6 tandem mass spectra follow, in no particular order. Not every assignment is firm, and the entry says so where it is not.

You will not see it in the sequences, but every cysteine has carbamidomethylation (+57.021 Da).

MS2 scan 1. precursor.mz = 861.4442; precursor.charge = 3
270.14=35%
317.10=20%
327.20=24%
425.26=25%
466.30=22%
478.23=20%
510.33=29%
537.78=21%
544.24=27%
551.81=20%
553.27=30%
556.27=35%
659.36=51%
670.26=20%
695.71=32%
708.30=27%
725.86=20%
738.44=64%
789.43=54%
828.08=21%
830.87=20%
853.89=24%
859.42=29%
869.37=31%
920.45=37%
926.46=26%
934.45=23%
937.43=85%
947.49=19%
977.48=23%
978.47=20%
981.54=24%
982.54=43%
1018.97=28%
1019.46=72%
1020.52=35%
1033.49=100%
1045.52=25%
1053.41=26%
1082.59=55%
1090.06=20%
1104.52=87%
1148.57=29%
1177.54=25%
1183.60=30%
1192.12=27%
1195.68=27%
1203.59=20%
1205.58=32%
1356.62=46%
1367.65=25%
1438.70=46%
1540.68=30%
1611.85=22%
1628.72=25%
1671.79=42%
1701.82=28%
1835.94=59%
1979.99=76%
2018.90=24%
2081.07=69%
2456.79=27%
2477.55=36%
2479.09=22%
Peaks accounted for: y4 at 510.33, y6 at 738.44, y8 at 981.54, y9 at 1082.59, y10 at 1195.68, y13 at 1611.85, y15-NH3 at 1835.94
Plausible peptides:
  SLGLTEEQLCQQLTGWLDLHLK (90%)
Organism: Mus musculus

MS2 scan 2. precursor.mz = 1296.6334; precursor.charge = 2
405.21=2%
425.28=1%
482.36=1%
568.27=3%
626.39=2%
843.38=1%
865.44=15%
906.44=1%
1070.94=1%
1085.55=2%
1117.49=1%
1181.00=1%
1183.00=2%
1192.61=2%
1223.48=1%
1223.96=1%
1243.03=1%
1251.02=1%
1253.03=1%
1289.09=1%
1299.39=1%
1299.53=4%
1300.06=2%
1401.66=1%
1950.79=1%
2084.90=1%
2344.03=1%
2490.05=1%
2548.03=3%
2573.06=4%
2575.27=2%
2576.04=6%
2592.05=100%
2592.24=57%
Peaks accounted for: y3 at 405.21, y4 at 568.27, y7 at 865.44, b13 at 1401.66
Plausible peptides:
  LVALLDCGQNSTEPTQPSLYETR (60%)

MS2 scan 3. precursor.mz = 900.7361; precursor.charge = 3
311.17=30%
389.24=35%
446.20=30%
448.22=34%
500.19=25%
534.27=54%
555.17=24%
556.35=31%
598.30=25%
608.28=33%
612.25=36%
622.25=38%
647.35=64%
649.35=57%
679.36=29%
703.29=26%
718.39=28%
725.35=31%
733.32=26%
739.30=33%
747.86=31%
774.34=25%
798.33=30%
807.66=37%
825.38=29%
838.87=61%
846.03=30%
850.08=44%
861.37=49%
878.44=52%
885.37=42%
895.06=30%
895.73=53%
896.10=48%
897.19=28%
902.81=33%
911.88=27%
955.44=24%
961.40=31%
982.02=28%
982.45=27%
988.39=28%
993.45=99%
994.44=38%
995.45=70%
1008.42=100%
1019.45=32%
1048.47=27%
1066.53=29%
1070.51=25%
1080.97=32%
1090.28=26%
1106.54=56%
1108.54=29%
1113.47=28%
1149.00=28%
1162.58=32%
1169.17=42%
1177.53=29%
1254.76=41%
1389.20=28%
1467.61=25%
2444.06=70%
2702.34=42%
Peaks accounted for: y4 at 534.27, y5 at 647.35, y6 at 718.39, y8 at 993.45, y9 at 1106.54, b11 at 1008.42, b4-H2O at 311.17, b9-H2O at 774.34, b10-H2O at 861.37, p-NH3+++ at 895.06
Plausible peptides:
  VGTADYGGASEQSDQQLDCALDLMR (90%)

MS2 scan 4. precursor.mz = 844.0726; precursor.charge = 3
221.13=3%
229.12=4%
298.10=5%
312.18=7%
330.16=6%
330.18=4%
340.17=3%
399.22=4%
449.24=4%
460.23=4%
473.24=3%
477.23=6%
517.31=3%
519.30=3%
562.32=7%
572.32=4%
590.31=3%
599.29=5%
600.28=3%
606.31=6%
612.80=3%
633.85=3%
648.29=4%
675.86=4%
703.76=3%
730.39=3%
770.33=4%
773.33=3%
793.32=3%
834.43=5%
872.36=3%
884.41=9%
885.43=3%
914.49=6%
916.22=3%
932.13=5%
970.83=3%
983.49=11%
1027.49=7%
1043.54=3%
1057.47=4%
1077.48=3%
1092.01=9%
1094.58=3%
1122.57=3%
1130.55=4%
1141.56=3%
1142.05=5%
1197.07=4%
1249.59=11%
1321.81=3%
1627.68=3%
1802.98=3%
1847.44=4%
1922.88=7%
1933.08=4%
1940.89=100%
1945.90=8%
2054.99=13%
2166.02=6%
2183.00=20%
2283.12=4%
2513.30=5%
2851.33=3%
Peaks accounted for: y2 at 312.18, y5 at 599.29, y8 at 884.41, y9 at 983.49, y10 at 1130.55, y17 at 1940.89, y18++ at 1027.49, y19 at 2183.00, y19++ at 1092.01, y20++ at 1141.56, b4 at 477.23, b5 at 590.31, y11-H2O at 1249.59, y17-H2O at 1922.88, y19-NH3 at 2166.02, b3-H2O at 330.18, a2 at 221.13, a4 at 449.24, a5 at 562.32, internal VE at 229.12
Plausible peptides:
  FTVELPDCSLTHFVLGDATDHR (90%)
Organism: Mus musculus

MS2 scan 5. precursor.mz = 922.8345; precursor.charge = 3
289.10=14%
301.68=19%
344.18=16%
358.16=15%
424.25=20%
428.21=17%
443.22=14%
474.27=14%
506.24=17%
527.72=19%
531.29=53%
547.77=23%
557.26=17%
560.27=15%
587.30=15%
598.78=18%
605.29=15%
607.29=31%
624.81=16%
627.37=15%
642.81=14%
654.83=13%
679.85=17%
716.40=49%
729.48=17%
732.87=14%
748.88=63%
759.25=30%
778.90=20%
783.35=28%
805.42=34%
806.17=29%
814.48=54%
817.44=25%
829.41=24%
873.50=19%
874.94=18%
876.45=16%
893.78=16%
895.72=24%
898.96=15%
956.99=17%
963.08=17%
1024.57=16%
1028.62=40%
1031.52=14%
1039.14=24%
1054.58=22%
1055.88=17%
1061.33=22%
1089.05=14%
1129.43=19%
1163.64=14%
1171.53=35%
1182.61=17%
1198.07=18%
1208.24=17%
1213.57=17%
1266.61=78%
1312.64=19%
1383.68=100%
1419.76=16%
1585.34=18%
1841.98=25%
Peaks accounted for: y4 at 474.27, y5 at 531.29, y8 at 814.48, y10 at 1028.62, b7 at 783.35, b11 at 1213.57, b11++ at 607.29, b12++ at 642.81, b13 at 1383.68, b14++ at 748.88, b15++ at 805.42, y12-NH3++ at 627.37, b10-H2O++ at 547.77, b12-H2O at 1266.61, internal AGC at 289.10, internal IET at 344.18
Plausible peptides:
  IAGCLHMTVETAVLIETLVALGAEVR (90%)

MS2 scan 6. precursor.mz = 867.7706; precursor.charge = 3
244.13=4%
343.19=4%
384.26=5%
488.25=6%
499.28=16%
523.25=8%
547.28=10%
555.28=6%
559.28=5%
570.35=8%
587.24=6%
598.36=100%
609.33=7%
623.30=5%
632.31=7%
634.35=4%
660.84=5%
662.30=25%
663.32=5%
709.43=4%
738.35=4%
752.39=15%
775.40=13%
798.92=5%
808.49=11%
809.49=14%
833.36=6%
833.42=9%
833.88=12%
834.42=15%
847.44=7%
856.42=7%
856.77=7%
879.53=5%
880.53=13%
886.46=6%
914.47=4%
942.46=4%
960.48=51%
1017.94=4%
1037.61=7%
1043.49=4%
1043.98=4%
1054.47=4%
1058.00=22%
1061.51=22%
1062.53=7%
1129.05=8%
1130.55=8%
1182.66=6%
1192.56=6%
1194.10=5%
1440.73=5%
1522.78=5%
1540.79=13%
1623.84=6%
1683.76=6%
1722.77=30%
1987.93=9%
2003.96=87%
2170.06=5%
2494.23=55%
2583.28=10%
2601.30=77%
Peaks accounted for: y8 at 960.48, y11++ at 632.31, y18 at 2003.96, b5 at 598.36, y11-H2O++ at 623.30, a5 at 570.35, p at 2601.30
Plausible peptides:
  ELELLAQPMELASSEEVQMQLGR (30%)
  GIGSVPASLAQPEATCGASEVVTSGQK (10%)
Another sequence also explains some of the peaks.

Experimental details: Species: Mus musculus. Proteins were proteolysed with trypsin. The instrument was timsTOF Pro. Peaks come from MaxQuant's processed lists, in which most multiply charged fragments are given as 1+.